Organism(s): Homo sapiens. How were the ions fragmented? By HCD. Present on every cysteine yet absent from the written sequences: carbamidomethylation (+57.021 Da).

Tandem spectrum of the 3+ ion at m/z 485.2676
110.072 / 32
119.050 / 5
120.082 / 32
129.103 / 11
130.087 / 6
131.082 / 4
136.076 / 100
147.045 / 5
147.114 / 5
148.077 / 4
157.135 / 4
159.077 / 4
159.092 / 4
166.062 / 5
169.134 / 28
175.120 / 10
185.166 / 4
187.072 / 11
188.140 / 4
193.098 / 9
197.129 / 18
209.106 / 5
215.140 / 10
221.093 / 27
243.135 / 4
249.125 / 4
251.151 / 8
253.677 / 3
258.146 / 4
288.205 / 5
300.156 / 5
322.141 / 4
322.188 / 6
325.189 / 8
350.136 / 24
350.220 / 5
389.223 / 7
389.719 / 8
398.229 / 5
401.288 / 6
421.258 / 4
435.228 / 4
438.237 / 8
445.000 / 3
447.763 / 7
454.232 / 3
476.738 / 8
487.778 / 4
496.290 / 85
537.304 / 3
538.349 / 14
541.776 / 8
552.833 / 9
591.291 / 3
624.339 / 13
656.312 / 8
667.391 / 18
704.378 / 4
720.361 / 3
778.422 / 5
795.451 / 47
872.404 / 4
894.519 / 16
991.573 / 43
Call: YGEIPVQEHLLR, probability 99%
Molecular formula: C66H104N18O19
Precursor mass error: +5.8 ppm
Explained intensity: 76%
Bond coverage: 10 of 11
Protein: Cytospin-A (SPECC1L, Q69YQ0)
Neutral mass: 1452.781 Da
Marked peaks:
110.072 / 32 <imm H>
119.050 / 5 <?>
120.082 / 32 <?>
129.103 / 11 <?>
130.087 / 6 <?>
131.082 / 4 <?>
136.076 / 100 <imm Y>
147.045 / 5 <?>
147.114 / 5 <?>
148.077 / 4 <?>
157.135 / 4 <?>
159.077 / 4 <internal-GE-28>
159.092 / 4 <?>
166.062 / 5 <?>
169.134 / 28 <internal-PV-28>
175.120 / 10 <y1>
185.166 / 4 <?>
187.072 / 11 <internal-GE>
188.140 / 4 <?>
193.098 / 9 <a2>
197.129 / 18 <internal-PV>
209.106 / 5 <?>
215.140 / 10 <internal-EI-28>
221.093 / 27 <b2>
243.135 / 4 <internal-EI>
249.125 / 4 <?>
251.151 / 8 <internal-HL>
253.677 / 3 <?>
258.146 / 4 <?>
288.205 / 5 <y2>
300.156 / 5 <internal-GEI>
322.141 / 4 <a3>
322.188 / 6 <?>
325.189 / 8 <internal-PVQ>
350.136 / 24 <b3>
350.220 / 5 <?>
389.223 / 7 <y6-18^2>
389.719 / 8 <y6-17^2>
398.229 / 5 <y6^2>
401.288 / 6 <y3>
421.258 / 4 <?>
435.228 / 4 <?>
438.237 / 8 <?>
445.000 / 3 <?>
447.763 / 7 <y7^2>
454.232 / 3 <internal-PVQE>
476.738 / 8 <?>
487.778 / 4 <y8-17^2>
496.290 / 85 <y8^2>
537.304 / 3 <?>
538.349 / 14 <y4>
541.776 / 8 <?>
552.833 / 9 <y9^2>
591.291 / 3 <internal-PVQEH>
624.339 / 13 <?>
656.312 / 8 <?>
667.391 / 18 <y5>
704.378 / 4 <internal-PVQEHL>
720.361 / 3 <?>
778.422 / 5 <y6-17>
795.451 / 47 <y6>
872.404 / 4 <?>
894.519 / 16 <y7>
991.573 / 43 <y8>